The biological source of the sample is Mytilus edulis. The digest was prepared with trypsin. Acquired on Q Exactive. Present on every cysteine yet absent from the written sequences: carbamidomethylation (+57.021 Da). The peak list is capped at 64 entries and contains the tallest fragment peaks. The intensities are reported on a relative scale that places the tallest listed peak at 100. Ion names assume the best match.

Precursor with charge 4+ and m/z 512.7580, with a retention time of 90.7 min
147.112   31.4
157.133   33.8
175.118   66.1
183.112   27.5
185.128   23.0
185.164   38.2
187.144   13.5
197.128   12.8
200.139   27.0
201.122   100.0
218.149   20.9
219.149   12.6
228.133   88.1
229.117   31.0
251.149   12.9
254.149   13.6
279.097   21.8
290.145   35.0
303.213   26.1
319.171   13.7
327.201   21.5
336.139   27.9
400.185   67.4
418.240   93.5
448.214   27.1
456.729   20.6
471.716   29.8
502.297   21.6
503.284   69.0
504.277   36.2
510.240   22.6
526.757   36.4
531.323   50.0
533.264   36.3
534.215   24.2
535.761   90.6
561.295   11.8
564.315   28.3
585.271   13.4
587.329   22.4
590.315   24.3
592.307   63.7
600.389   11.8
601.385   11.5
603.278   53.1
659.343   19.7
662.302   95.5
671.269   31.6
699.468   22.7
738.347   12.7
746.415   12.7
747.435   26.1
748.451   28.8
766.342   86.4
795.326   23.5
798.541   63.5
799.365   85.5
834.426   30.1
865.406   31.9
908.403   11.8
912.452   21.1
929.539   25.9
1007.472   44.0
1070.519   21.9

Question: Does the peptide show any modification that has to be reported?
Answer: No modification to report.

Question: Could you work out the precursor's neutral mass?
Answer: 2047.003 Da, from (m/z − 1.00728) × 4.

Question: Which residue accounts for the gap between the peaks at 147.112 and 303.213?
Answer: The difference is 156.101, which corresponds to arginine (R), residue mass 156.101.

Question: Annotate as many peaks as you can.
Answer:
y1 147.11
a2 201.12
b2 229.12
LH internal 251.15
DY internal 279.10
y2 303.21
y6++ 400.19
y3 418.24
y7-NH3++ 448.21
y7++ 456.73
y9-H2O++ 526.76
y4 533.26
y9++ 535.76
b5-H2O 585.27
y10++ 592.31
b5 603.28
y5 662.30
a6 738.35
b6 766.34
y6 799.37
b7 865.41
y7 912.45
y9 1070.52

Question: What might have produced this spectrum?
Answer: DLMKDYVIGTLHEDDRK, secure, 99%

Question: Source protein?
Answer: Cytochrome b5 (MEDL_26105, A0A8S3RSD8), residues 67 to 83.